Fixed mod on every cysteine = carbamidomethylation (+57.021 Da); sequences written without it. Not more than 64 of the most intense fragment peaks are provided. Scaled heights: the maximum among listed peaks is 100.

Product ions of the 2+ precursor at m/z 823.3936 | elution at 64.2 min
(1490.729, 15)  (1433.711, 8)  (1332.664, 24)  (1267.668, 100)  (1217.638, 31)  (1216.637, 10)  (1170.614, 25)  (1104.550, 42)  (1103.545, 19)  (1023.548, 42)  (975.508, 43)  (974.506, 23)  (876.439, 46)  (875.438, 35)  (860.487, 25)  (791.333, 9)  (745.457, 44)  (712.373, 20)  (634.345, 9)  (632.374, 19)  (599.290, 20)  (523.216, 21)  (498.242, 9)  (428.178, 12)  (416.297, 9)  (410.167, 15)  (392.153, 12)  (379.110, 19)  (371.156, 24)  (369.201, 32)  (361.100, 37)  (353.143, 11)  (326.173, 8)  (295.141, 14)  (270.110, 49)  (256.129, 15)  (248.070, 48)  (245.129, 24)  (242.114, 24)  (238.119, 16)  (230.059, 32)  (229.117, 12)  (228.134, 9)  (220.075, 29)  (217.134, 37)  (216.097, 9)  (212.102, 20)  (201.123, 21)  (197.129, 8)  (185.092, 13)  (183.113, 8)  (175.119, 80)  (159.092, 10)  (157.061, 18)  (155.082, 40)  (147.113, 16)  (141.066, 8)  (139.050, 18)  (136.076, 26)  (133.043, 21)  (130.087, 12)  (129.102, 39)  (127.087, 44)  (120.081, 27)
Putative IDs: {"CSMPFYDISEIKR": "99%"}
Mods: only the fixed ones
Elemental formula: C72H112N18O22S2
Calculated mass: 1644.7640 Da
Explained intensity: 39%
Bond coverage: 9 of 12
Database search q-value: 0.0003
From protein: Lipoprotein (TDE_0325, Q73QW8)
Protein positions: 157-169
Neutral mass: 1644.773 Da
Identified fragments: {"175.119": "y(1)", "416.297": "y(3)", "632.374": "y(5)", "745.457": "y(6)", "860.487": "y(7)", "1023.548": "y(8)", "1170.614": "y(9)", "1267.668": "y(10)", "248.070": "b(2)", "379.110": "b(3)", "230.059": "b(2)-H2O", "361.100": "b(3)-H2O", "133.043": "a(1)", "220.075": "a(2)", "523.216": "int(PFYD)", "120.081": "imm. F", "136.076": "imm. Y"}

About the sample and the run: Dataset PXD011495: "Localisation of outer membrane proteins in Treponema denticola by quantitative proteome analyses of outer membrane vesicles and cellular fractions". Species sampled: Treponema denticola ATCC 35405. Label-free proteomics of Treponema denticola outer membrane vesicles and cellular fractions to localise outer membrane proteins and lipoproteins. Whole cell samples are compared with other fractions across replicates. Conditions of this sample: strain: ATCC 35405. The enzyme used for digestion was trypsin. Recorded on Q Exactive.